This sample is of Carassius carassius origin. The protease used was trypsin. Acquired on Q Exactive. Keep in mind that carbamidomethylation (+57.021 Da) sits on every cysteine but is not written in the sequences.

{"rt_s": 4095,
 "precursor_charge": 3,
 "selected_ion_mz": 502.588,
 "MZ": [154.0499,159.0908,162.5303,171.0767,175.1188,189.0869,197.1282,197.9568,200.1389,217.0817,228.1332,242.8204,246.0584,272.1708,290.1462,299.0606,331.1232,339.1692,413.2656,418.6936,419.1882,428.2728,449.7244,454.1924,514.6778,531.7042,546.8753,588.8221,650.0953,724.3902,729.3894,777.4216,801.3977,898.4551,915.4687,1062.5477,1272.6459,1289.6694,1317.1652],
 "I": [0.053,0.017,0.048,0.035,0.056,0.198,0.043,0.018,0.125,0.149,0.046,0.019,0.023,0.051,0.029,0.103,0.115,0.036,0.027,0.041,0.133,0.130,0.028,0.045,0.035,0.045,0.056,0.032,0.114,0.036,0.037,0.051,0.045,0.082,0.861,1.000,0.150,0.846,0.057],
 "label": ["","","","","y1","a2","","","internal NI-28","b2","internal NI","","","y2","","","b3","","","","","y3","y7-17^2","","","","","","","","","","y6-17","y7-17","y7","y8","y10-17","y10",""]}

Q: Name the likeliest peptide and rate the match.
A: SENIFPFQDRPR, very strong